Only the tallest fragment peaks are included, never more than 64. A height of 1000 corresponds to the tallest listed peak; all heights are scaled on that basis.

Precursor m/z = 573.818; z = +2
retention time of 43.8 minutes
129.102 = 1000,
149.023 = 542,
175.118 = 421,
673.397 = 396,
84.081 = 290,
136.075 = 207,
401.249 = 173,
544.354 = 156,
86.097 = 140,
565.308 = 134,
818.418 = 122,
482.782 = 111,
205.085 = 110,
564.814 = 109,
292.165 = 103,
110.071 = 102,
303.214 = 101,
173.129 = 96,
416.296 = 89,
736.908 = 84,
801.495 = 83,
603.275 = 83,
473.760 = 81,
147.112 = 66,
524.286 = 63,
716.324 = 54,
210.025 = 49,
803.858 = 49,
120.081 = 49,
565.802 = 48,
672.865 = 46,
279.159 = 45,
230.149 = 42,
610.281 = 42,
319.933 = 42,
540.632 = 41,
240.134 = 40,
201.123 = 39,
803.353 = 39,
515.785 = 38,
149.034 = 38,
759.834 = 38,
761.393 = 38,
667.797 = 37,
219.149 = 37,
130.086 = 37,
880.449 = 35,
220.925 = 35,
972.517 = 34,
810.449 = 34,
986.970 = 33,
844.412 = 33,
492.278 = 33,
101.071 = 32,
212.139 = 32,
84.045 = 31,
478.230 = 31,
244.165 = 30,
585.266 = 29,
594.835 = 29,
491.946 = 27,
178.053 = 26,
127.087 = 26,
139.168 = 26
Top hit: [Gln->pyro-Glu]-QAYKEQIKR
ID confidence: very high
Competing matches: none found
Chemical formula: C51H83N15O15; Theoretical neutral mass: 1145.6193 Da; Matched intensity: 42%; Bonds covered: 7 of 8; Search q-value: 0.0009; Measured neutral mass: 1145.621 Da; Order not fixed by the main ion series: Q1-A2
Assigned peaks: 84.05 -> a1, 84.08 -> imm K-NH3, 86.10 -> imm L/I, 101.07 -> imm Q, 136.08 -> imm Y, 175.12 -> y1, 303.21 -> y2, 401.25 -> y6(2+), 416.30 -> y3, 482.78 -> y7(2+), 544.35 -> y4, 564.81 -> prec-H2O(2+), 565.31 -> prec-NH3(2+), 585.27 -> b5-H2O, 603.28 -> b5, 673.40 -> y5, 801.50 -> y6, 844.41 -> b7, 972.52 -> b8

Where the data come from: Species in the dataset: Homo sapiens and Mus musculus. Cleavage enzyme: trypsin. Instrument used: Q Exactive.